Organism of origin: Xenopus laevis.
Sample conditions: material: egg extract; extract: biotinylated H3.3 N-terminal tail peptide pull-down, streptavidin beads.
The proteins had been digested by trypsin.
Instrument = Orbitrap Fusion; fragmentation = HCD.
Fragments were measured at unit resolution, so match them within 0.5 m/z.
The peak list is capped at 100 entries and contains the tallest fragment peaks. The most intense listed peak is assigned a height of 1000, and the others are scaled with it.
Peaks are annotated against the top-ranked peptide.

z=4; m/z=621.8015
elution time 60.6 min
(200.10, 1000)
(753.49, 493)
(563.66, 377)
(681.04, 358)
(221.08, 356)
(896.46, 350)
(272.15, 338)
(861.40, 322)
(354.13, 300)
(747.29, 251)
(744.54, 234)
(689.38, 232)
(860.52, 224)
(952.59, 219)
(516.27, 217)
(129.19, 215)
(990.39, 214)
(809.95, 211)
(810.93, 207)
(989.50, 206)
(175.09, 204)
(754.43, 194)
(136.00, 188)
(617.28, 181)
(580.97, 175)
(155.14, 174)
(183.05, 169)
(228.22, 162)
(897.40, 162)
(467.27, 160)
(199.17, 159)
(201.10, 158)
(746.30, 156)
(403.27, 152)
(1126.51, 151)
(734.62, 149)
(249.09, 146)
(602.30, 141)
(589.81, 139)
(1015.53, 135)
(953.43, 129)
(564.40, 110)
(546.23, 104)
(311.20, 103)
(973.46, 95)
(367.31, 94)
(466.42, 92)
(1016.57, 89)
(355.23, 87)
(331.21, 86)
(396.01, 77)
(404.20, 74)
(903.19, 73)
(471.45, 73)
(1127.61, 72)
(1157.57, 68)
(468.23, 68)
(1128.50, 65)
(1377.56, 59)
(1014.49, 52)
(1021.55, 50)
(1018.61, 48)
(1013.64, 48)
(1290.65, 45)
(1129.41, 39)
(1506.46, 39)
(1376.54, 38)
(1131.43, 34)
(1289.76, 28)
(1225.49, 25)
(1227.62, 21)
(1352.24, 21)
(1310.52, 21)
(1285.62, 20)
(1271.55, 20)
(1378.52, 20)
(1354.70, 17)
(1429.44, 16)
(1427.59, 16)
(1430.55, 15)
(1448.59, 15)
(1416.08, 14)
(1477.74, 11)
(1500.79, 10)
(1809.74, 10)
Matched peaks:
  175.09 y1
  272.15 y2
  403.27 y3
  516.27 y4
  617.28 y5
  746.30 y6
  861.40 y7
  989.50 y8
  1126.51 y9
  563.66 y9^2
  1289.76 y10
  1376.54 y11
  753.49 y12^2
  809.95 y13^2
  860.52 y14^2
  952.59 y16^2
  681.04 y17^3
  228.22 b2
  744.54 y12-H2O^2
  311.20 b3-H2O
  200.10 a2
  546.23 b10-NH3^2 or b10-H2O^2
  747.29 b7-H2O or y19-H2O^3
  136.00 imm Y
  1127.61 y9 isotope
Peptide call: NITDHLATLESYHQDETLMPR, almost certain
Modifications: none
Formula: C106H166N30O37S
Monoisotopic mass: 2483.1751 Da
Precursor error: +0.7 ppm
Precursor neutral mass: 2483.177 Da